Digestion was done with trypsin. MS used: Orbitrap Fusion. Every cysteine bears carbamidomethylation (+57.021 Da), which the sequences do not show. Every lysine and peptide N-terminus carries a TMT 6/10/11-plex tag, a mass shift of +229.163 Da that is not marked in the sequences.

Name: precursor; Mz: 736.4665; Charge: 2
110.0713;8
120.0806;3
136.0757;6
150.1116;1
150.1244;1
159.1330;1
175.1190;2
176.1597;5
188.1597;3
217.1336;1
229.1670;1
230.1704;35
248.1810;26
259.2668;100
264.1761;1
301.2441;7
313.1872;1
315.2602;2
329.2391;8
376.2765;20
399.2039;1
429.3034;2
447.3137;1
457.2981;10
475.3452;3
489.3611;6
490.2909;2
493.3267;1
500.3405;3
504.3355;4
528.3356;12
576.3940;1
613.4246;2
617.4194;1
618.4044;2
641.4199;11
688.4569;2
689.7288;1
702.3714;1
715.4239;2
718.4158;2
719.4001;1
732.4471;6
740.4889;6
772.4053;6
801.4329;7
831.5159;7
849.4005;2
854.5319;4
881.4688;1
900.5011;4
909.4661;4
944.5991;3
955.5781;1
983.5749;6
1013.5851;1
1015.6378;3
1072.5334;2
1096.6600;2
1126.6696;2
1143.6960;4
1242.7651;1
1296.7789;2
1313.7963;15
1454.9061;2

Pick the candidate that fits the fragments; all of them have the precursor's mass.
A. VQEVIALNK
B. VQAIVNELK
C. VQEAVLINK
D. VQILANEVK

Final answer: B, VQAIVNELK. Counting the matched b and y ions gives 6 for A, 16 for B, 6 for C and 8 for D.

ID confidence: 0.99
Assignments:
mz,ion
230.1704,tag ion
301.2441,a1
313.1872,int(QAI)
329.2391,b1
376.2765,y1
429.3034,a2
457.2981,b2
489.3611,y2
500.3405,a3
528.3356,b3
613.4246,a4
618.4044,y3
641.4199,b4
715.4239,y4-17
732.4471,y4
740.4889,b5
831.5159,y5
854.5319,b6
944.5991,y6
955.5781,a7
983.5749,b7
1015.6378,y7
1096.6600,b8
1126.6696,y8-17
1143.6960,y8